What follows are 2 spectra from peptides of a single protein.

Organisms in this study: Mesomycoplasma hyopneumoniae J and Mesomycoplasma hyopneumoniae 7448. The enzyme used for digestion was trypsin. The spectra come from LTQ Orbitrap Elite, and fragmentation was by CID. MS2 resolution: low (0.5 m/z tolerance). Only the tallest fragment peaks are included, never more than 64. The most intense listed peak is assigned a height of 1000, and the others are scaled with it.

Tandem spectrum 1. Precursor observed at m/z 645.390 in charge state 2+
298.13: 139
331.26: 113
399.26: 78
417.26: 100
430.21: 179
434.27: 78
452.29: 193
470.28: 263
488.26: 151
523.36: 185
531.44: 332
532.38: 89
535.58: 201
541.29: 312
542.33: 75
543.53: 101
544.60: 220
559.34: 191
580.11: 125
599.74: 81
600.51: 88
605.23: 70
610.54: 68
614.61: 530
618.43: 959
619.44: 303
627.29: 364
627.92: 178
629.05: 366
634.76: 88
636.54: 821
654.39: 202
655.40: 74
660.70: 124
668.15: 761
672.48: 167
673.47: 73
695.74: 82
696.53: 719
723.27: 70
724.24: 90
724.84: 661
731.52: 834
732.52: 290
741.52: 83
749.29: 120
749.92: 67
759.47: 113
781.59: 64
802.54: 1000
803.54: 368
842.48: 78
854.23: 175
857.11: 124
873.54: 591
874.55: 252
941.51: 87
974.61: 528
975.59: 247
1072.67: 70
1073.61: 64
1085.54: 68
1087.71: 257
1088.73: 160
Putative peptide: TTLTAAISTVLAK (confident, 99%)
Assigned peaks: {"b3-18": 298.13, "y3": 331.26, "b4-18": 399.26, "b4": 417.26, "y4": 430.21, "b5-18": 470.28, "b5": 488.26, "y5": 531.44, "y5 13C": 532.38, "b6-18": 541.29, "y11(2+)": 544.60, "b6": 559.34, "y6": 618.43, "y6 13C": 619.44, "prec-18(2+)": 636.54, "b7-18": 654.39, "b7": 672.48, "b7 13C": 673.47, "y7": 731.52, "y7 13C": 732.52, "b8-18": 741.52, "b8": 759.47, "y8": 802.54, "y8 13C": 803.54, "b9-18": 842.48, "y9": 873.54, "y9 13C": 874.55, "b10-18": 941.51, "y10": 974.61, "y10 13C": 975.59, "b11": 1072.67, "y11": 1087.71, "y11 13C": 1088.73}

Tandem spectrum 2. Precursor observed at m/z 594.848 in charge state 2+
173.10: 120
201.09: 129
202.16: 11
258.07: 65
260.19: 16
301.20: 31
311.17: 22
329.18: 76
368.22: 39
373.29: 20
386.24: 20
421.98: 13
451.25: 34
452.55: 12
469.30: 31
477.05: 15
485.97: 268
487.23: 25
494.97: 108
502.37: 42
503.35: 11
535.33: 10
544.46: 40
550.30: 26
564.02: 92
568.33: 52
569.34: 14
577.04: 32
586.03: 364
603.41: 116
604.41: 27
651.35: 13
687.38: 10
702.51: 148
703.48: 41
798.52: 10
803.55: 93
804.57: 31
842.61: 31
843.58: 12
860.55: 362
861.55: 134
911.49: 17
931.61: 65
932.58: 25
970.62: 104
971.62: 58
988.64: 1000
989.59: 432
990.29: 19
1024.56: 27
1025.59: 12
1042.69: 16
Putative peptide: TVGAGTVTEIIK (confident, 99%)
Assigned peaks: {"a2": 173.10, "b2": 201.09, "b3": 258.07, "a4": 301.20, "b4-18": 311.17, "b4": 329.18, "b5-18": 368.22, "y3": 373.29, "b5": 386.24, "b6-18": 469.30, "y10-18(2+)": 485.97, "b6": 487.23, "y10(2+)": 494.97, "y4": 502.37, "y4 13C": 503.35, "y11(2+)": 544.46, "b7-18": 568.33, "b7-18 13C": 569.34, "prec-18(2+)": 586.03, "y5": 603.41, "y5 13C": 604.41, "b8": 687.38, "y6": 702.51, "y6 13C": 703.48, "y7": 803.55, "y7 13C": 804.57, "y8-18": 842.61, "y8": 860.55, "y8 13C": 861.55, "b10-18": 911.49, "y9": 931.61, "y9 13C": 932.58, "y10-18": 970.62, "y10": 988.64, "y10 13C": 989.59, "b11-18": 1024.56, "b11-18 13C": 1025.59}

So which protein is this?
Elongation factor Tu (tuf, Q4A9G1, Mesomycoplasma hyopneumoniae).

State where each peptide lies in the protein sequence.
TTLTAAISTVLAK (32-44), TVGAGTVTEIIK (391-402).

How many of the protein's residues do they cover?
In residues: 25 of 402, or 6%.